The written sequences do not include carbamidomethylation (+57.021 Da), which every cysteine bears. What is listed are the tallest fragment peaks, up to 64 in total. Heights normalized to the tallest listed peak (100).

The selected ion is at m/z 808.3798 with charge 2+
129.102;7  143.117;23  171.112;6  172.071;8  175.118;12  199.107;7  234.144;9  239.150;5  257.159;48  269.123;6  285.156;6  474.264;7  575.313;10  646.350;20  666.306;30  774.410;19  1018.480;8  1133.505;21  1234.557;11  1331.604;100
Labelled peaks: 175.118 y1+ +R, 474.264 y4+ +GLE, 575.313 y5+ +T, 646.350 y6+ +A, 774.410 y7+ +Q, 1018.480 y9+ +DE, 1133.505 y10+ +D, 1234.557 y11+ +T, 1331.604 y12+ +P, 666.306 y12++, 172.071 b3+ +GGG, 285.156 b4+ +I, 257.159 a4+, 143.117 internal GI-CO, 171.112 internal GI, 199.107 internal PT
Ranking:
1. GGGIPTDDEQATGLER	0.99
Modified residues: none
Formula: C65H106N20O28
Monoisotopic mass: 1614.7485 Da
Backbone bonds with an ion: 10 of 15
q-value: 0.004
Measured neutral mass: 1614.745 Da
Termini: one end was not made by the enzyme
Stretches of unproven order: D8-E9, G13-E15

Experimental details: Organisms in this study: Macaca mulatta and Rattus norvegicus. Experimental condition: material: dorsolateral prefrontal cortex; time: 28.6 years of age; age group: aged; extract: heat-stable fraction, total lysate (unenriched). Cleavage enzyme: trypsin. What were the spectra measured on? Q Exactive.